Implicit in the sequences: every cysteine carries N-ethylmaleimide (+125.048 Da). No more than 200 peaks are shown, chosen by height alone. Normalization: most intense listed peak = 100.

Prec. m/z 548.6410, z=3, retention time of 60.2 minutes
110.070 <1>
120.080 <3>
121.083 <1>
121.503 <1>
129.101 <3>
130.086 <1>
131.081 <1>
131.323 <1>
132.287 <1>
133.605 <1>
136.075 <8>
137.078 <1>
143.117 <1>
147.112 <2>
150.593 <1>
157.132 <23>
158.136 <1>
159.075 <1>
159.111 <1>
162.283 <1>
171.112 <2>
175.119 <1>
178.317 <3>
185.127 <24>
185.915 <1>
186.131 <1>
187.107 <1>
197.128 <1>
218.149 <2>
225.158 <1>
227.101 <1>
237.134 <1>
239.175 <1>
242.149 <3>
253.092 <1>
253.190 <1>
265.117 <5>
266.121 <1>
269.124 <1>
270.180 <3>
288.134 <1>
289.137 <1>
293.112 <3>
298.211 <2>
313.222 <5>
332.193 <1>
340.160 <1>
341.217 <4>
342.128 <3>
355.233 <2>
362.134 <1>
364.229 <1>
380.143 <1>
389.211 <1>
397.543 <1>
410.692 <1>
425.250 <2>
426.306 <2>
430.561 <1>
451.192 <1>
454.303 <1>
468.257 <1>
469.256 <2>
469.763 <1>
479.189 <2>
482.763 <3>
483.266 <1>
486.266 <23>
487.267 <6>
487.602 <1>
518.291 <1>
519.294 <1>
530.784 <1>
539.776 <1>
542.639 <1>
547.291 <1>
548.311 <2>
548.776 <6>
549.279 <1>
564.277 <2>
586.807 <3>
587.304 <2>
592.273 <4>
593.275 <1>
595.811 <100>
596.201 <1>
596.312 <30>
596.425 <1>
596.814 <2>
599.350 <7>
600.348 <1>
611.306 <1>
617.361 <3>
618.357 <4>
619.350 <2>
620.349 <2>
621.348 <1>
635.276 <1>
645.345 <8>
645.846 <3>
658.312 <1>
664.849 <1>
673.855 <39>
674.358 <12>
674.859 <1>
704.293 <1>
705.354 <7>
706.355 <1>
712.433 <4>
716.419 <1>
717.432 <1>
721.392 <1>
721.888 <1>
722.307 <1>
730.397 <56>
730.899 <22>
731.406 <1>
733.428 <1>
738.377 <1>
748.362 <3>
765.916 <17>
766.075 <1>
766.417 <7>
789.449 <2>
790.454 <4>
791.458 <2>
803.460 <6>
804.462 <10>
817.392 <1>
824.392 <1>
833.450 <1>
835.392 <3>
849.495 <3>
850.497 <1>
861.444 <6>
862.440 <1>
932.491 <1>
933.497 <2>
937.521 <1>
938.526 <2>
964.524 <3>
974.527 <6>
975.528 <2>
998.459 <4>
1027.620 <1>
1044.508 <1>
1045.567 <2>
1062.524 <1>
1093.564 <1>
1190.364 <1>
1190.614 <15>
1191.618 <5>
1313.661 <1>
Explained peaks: {"147.11": "y1", "218.15": "y2", "332.19": "y3", "389.21": "y4", "486.27": "y5", "599.35": "y6", "712.43": "y7", "849.50": "y8", "425.25": "y8^2", "964.52": "y9", "482.76": "y9^2", "1093.56": "y10", "1190.61": "y11", "595.81": "y11^2", "645.35": "y12^2", "673.86": "y13^2", "730.40": "y14^2", "487.27": "y14^3", "765.92": "y15^2", "185.13": "b2", "298.21": "b3", "355.23": "b4", "454.30": "b5", "1045.57": "b10", "129.10": "y1-H2O", "130.09": "y1-NH3", "586.81": "y11-H2O^2", "664.85": "y13-H2O^2", "721.39": "y14-H2O^2", "721.89": "y14-NH3^2", "619.35": "b12-H2O^2", "157.13": "a2", "426.31": "a5", "542.64": "p-H2O^3", "143.12": "LG-CO internal", "171.11": "LG internal", "197.13": "VP internal", "227.10": "PE internal", "242.15": "ALG internal", "253.09": "DH internal", "269.12": "PGN internal", "270.18": "LGV internal", "340.16": "PGNA internal", "341.22": "ALGV internal", "342.13": "PED internal", "479.19": "PEDH internal", "592.27": "PEDHI internal", "705.35": "PEDHII internal", "110.07": "immonium H", "158.14": "a2 isotope", "186.13": "b2 isotope", "483.27": "y9^2 isotope", "487.60": "y14^3 isotope", "587.30": "y11-H2O^2 isotope", "593.28": "PEDHI internal isotope", "596.31": "y11^2 isotope", "596.81": "y11^2 2nd isotope", "600.35": "y6 isotope", "645.85": "y12^2 isotope", "674.36": "y13^2 isotope", "674.86": "y13^2 2nd isotope", "706.36": "PEDHII internal isotope", "730.90": "y14^2 isotope", "731.41": "y14^2 2nd isotope", "766.42": "y15^2 isotope", "850.50": "y8 isotope", "1191.62": "y11 isotope"}
Likeliest peptide: LALGVPEDHIIPGNAK
Chance of being right: 99%
Next best: none
Mass error: -1.9 ppm; Explained intensity: 77%; Measured neutral mass: 1642.901 Da; Cleavage: one end was not made by the enzyme

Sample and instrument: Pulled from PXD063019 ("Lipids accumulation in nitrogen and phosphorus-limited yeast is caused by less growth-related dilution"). Species listed for the study: Yarrowia lipolytica and Rhodotorula toruloides. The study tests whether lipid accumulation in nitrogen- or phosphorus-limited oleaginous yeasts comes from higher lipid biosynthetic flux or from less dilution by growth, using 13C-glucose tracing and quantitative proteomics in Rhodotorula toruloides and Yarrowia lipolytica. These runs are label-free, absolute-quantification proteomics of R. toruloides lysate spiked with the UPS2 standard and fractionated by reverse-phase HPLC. The sample: strain: IFO0880; material: cells; method: label-free data-dependent acquisition, Orbitrap Fusion Lumos. The proteins underwent trypsin digestion. Frag. method: HCD.